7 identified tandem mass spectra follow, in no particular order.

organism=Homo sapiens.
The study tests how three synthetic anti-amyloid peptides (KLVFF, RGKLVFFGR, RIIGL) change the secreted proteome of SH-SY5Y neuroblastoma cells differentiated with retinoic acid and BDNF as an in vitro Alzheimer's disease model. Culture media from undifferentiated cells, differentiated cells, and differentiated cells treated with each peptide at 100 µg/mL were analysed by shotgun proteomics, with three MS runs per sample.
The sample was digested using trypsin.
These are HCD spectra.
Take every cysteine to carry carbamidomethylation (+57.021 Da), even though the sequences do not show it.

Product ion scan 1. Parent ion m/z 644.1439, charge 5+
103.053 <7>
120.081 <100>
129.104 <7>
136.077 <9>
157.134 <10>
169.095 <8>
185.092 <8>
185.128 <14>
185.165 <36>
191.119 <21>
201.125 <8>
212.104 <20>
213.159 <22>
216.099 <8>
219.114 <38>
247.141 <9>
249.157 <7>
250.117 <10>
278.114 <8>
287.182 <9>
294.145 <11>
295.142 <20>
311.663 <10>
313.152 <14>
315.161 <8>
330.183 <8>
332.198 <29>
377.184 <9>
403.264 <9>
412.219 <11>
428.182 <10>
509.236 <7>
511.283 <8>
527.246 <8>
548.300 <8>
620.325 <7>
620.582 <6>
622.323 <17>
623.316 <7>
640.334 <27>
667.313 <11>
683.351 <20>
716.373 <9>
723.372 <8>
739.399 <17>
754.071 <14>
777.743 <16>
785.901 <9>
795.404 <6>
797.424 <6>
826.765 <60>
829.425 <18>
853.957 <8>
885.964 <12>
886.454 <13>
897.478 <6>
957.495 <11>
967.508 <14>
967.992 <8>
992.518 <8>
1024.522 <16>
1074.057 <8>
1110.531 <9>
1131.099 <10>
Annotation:
294.145,y_2 +M[Oxidation]K
667.313,y_5 +PFE
795.404,y_6 +K
1110.531,y_8 +WE
785.901,y_12(2+)
829.425,y_13(2+) +S
885.964,y_14(2+) +I
967.508,y_15(2+) +Y
1024.522,y_16(2+) +N
683.351,y_16(3+)
1074.057,y_17(2+) +V
716.373,y_17(3+)
754.071,y_18(3+) +L
777.743,y_19(3+) +A
826.765,y_20(3+) +F
213.159,b_2 +VL
640.334,b_6
739.399,b_7 +V
886.454,b_8 +F
957.495,b_9 +A
129.104,y_1-H2O
797.424,y_13-CH4SO(2+)
992.518,y_16-CH4SO(2+)
622.323,b_6-H2O
185.165,a_2
157.134,internal AL-CO
185.128,internal AL
191.119,internal FA-CO
201.125,internal TV
212.104,internal PN
216.099,internal NT
219.114,internal FA
250.117,internal NY-CO
278.114,internal NY
295.142,internal PNT-H2O
313.152,internal PNT
332.198,internal FAL
377.184,internal VNY
412.219,internal PNTV
120.081,imm(F)
136.077,imm(Y)
Plausible peptides:
* VLDPNTVFALVNYISFKGKWEKPFEM[Oxidation]K (prob. 99%)
Species: Bos taurus | Measured neutral mass: 3215.683 Da

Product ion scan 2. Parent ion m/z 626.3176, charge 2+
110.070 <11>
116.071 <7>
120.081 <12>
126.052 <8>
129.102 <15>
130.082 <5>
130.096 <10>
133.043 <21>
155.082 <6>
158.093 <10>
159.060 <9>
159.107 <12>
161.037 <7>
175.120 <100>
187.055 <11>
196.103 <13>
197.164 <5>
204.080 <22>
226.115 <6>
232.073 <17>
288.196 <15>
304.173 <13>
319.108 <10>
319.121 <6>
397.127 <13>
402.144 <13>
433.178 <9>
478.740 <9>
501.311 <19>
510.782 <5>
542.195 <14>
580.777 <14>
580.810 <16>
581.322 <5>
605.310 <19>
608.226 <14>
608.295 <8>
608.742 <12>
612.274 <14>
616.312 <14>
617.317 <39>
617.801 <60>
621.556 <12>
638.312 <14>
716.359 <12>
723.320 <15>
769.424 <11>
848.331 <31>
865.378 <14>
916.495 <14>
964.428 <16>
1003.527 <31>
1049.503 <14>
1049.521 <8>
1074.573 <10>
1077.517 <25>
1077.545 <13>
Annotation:
175.120,y_1 +R
501.311,y_4 +NVL
510.782,y_8(2+)
232.073,b_2 +CA
319.108,b_3 +S
865.378,b_7
433.178,b_7(2+)
964.428,b_8 +V
1077.517,b_9 +L
158.093,y_1-NH3
769.424,y_6-NH3
916.495,y_7-NH3
1003.527,y_8-NH3
1074.573,y_9-NH3
848.331,b_7-NH3
133.043,a_1
204.080,a_2
1049.521,a_9
617.317,precursor-H2O(2+)
617.801,precursor-NH3(2+)
304.173,internal FR
120.081,imm(F)
Plausible peptides:
* CASFRENVLR (prob. 99%)
Species: Bos taurus | Measured neutral mass: 1250.621 Da

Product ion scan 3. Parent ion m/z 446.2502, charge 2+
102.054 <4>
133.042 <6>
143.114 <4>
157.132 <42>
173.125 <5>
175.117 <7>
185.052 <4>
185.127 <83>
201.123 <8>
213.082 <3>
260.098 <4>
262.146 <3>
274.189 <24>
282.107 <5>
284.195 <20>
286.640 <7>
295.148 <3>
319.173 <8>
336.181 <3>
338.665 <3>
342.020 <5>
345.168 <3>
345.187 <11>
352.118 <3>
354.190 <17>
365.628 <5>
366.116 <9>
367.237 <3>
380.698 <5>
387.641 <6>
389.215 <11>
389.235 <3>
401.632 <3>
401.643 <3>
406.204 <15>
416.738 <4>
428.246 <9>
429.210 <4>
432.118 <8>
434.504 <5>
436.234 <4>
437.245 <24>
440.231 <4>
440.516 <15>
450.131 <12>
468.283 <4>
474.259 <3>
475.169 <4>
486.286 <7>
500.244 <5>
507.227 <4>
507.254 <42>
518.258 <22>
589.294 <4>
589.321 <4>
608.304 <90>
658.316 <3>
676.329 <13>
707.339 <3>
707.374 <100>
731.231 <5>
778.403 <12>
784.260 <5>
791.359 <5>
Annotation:
175.117,y_1 +R
262.146,y_2 +S
319.173,y_3 +G
406.204,y_4 +S
507.254,y_5 +T
608.304,y_6 +T
707.374,y_7 +V
354.190,y_7(2+)
778.403,y_8 +A
185.127,b_2 +LA
284.195,b_3 +V
486.286,b_5 +TT
345.187,y_7-H2O(2+)
380.698,y_8-H2O(2+)
367.237,b_4-H2O
468.283,b_5-H2O
157.132,a_2
437.245,precursor-H2O(2+)
201.123,internal VT
Plausible peptides:
* LAVTTSGSR (prob. 99%)
Species: Bos taurus | Measured neutral mass: 890.486 Da

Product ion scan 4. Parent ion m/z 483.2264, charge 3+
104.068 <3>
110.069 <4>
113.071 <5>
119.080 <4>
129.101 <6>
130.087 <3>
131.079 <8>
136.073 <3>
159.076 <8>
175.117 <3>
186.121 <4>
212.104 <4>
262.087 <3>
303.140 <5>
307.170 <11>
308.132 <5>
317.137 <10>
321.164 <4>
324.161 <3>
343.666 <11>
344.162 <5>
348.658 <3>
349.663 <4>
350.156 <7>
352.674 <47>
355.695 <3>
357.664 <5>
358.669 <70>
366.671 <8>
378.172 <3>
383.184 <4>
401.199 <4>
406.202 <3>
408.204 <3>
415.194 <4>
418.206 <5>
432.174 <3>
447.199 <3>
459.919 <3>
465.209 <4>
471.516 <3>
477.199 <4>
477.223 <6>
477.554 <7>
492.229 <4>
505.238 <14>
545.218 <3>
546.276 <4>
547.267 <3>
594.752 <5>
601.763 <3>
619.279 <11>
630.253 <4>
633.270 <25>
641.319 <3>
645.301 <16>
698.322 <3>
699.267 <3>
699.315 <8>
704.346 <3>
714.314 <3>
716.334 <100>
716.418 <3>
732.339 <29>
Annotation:
175.117,y_1 +R
418.206,y_3 +NE
505.238,y_4 +S
619.279,y_5 +N
716.334,y_6 +P
358.669,y_6(2+)
408.204,y_7(2+) +V
645.301,y_11(2+)
159.076,b_2 +GT
633.270,b_6
317.137,b_6(2+)
732.339,b_7 +V
366.671,b_7(2+)
415.194,b_8(2+) +P
698.322,y_6-H2O
699.315,y_6-NH3
349.663,y_6-H2O(2+)
350.156,y_6-NH3(2+)
308.132,b_6-H2O(2+)
714.314,b_7-H2O
357.664,b_7-H2O(2+)
477.223,precursor-H2O(3+)
477.554,precursor-NH3(3+)
212.104,internal PN
Plausible peptides:
* GTGKECVPNSNER (prob. 99%)
Species: Bos taurus | Measured neutral mass: 1446.657 Da

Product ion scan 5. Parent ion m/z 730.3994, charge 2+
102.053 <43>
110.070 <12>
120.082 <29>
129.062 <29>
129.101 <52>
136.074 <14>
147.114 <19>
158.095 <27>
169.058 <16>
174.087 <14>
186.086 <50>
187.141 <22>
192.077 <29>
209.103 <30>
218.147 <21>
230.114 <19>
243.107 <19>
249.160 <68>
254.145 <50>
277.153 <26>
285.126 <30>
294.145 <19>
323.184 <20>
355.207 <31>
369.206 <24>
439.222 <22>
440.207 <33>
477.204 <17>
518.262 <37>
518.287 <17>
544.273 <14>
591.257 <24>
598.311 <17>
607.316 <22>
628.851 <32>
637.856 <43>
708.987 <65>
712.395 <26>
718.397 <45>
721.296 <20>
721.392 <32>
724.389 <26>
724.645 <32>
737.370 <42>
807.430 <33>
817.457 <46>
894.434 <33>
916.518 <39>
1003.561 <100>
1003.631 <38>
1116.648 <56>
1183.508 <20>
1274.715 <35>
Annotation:
147.114,y_1 +K
218.147,y_2 +A
355.207,y_3 +H
718.397,y_6 +TVY
817.457,y_7 +V
916.518,y_8 +V
1003.561,y_9 +S
1116.648,y_10 +L
1274.715,y_12 +GT
637.856,y_12(2+)
186.086,b_2 +GQ
243.107,b_3 +G
544.273,b_6 +TLS
129.101,y_1-H2O
628.851,y_12-H2O(2+)
169.058,b_2-NH3
439.222,b_5-H2O
440.207,b_5-NH3
724.389,b_8-H2O
158.095,a_2
721.392,precursor-H2O(2+)
209.103,internal HA
110.070,imm(H)
136.074,imm(Y)
Plausible peptides:
* GQGTLSVVTVYHAK (prob. 99%)
Species: Bos taurus | Measured neutral mass: 1458.784 Da

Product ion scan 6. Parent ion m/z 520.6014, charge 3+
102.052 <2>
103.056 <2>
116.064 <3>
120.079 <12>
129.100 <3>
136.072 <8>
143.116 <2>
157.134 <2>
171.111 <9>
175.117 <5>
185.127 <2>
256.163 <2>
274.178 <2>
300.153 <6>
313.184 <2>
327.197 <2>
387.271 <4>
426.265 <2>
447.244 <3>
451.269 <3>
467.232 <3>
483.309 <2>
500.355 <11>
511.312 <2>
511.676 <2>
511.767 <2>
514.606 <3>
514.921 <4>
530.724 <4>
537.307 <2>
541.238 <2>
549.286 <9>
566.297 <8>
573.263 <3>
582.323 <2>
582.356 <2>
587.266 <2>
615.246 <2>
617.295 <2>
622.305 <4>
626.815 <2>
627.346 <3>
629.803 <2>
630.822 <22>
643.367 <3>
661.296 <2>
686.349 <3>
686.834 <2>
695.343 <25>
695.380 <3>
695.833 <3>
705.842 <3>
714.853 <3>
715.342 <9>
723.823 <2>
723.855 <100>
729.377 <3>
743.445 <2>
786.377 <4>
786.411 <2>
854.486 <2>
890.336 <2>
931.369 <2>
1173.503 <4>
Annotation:
175.117,y_1 +R
451.269,y_3 +LY
566.297,y_4 +D
786.377,y_6 +GY
467.232,y_7(2+) +F
617.295,y_10(2+) +VSN
723.855,y_13(2+) +AAA
185.127,b_2 +LA
256.163,b_3 +A
327.197,b_4 +A
426.265,b_5 +V
627.346,b_7 +SN
714.853,y_13-H2O(2+)
715.342,y_13-NH3(2+)
157.134,a_2
514.606,precursor-H2O(3+)
514.921,precursor-NH3(3+)
143.116,internal AV-CO
171.111,internal AV
313.184,internal AAAV
120.079,imm(F)
Plausible peptides:
* LAAAVSNFGYDLYR (prob. 99%)
Measured neutral mass: 1558.782 Da

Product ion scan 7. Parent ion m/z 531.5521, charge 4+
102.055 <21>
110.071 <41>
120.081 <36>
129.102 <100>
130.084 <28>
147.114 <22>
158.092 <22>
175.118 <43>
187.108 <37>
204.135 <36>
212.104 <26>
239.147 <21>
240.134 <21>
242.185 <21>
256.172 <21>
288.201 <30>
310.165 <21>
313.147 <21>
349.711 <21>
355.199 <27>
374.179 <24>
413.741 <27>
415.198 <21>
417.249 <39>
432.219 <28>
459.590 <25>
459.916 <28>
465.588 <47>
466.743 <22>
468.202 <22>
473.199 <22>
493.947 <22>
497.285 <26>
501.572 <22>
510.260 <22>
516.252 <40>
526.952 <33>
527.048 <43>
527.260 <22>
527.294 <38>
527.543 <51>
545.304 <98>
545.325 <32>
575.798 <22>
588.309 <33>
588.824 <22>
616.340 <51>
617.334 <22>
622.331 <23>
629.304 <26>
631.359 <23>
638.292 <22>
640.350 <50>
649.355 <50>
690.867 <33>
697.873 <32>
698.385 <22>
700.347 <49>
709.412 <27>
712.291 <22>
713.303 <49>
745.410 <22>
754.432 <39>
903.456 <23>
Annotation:
175.118,y_1 +R
288.201,y_2 +L
417.249,y_3 +E
545.304,y_4 +Q
616.340,y_5 +A
413.741,y_7(2+) +PL
649.355,b_11(2+)
697.873,b_12(2+) +P
465.588,b_12(3+)
754.432,b_13(2+) +L
158.092,y_1-NH3
690.867,y_12-NH3(2+)
239.147,b_2-H2O
240.134,b_2-NH3
120.081,b_2-H2O(2+)
355.199,b_6-NH3(2+)
640.350,b_11-H2O(2+)
745.410,b_13-H2O(2+)
527.048,precursor-H2O(4+)
527.294,precursor-NH3(4+)
102.055,imm(E)
527.543,precursor-NH3(4+) M+1
Plausible peptides:
* QKVQELQDKLSPLAQELR (prob. 90%)
Species: Bos taurus | Measured neutral mass: 2122.179 Da